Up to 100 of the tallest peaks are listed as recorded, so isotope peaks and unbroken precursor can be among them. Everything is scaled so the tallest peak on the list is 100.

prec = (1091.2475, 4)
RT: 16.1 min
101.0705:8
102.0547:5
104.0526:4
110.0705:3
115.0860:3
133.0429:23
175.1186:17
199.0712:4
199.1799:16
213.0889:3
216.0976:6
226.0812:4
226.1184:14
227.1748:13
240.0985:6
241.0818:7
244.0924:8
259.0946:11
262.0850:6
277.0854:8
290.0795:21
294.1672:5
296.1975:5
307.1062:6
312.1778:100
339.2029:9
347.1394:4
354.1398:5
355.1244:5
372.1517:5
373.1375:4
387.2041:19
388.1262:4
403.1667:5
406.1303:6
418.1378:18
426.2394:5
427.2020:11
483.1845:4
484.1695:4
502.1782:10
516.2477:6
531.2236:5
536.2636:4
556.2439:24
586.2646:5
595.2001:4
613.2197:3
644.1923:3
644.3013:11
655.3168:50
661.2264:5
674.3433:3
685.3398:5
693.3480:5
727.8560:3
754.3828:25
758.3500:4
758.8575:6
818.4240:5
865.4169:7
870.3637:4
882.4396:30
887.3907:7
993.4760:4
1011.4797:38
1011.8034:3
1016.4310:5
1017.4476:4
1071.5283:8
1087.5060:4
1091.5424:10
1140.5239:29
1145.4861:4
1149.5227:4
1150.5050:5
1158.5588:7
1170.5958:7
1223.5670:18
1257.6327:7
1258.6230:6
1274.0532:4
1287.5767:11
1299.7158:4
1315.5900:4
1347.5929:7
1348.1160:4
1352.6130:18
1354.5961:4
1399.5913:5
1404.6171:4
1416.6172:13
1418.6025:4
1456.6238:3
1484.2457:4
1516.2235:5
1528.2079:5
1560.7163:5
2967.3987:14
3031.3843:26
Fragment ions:
- 175.1186: y1 +R
- 312.1778: y2 +H
- 427.2020: y3 +D
- 556.2439: y4 +E
- 655.3168: y5 +V
- 754.3828: y6 +V
- 882.4396: y7 +Q
- 1011.4797: y8 +E
- 1140.5239: y9 +E
- 1287.5767: y10 +M(+15.99)
- 1416.6172: y11 +E
- 1149.5227: y19(2+)
- 3031.3843: y25
- 227.1748: b2 +LL
- 387.2041: b3 +C(+57.02)
- 516.2477: b4 +E
- 644.3013: b5 +Q
- 758.3500: b6 +N
- 887.3907: b7 +E
- 1016.4310: b8 +E
- 1145.4861: b9 +E
- 294.1672: y2-H2O
- 865.4169: y7-NH3
- 993.4760: y8-H2O
- 1223.5670: y10-CH4SO
- 1352.6130: y11-CH4SO
- 1399.5913: y11-NH3
- 2967.3987: y25-CH4SO
- 870.3637: b7-NH3
- 199.1799: a2
- 216.0976: internal SQ
- 226.0812: internal NE-H2O
- 226.1184: internal PQ
- 244.0924: internal NE
- 262.0850: internal C(+57.02)E-CO
- 277.0854: internal EM(+15.99)
- 290.0795: internal C(+57.02)E
- 339.2029: internal PQL
- 347.1394: internal SQM
- 354.1398: internal EQN-H2O
- 355.1244: internal NEE-H2O
- 372.1517: internal EQN
- 373.1375: internal NEE
- 403.1667: internal LC(+57.02)E
- 406.1303: internal EM(+15.99)E
- 418.1378: internal C(+57.02)EQ
- 502.1782: internal NEEE
- 531.2236: internal LC(+57.02)EQ
- 101.0705: immonium Q
- 102.0547: immonium E
- 104.0526: immonium M
- 110.0705: immonium H
- 133.0429: immonium C(cam)
Proposed peptide: LLC(+57.02)EQNEEEVSPQLFTFHEAVSQMVEM(+15.99)EEQVVEDHR
P(correct): 0.95
Could also be: none
Modified residues: carbamidomethylation on C3 and oxidation on M27
Chemical formula: C185H285N49O67S3
Calculated monoisotopic mass: 4360.9563 Da
Error: +1.1 ppm
Matched intensity: 76%
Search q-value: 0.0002

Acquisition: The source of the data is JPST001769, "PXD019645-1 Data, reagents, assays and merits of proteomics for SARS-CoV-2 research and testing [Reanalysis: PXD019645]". Peptides were produced with trypsin as the protease. These spectra were measured on Orbitrap Fusion Lumos.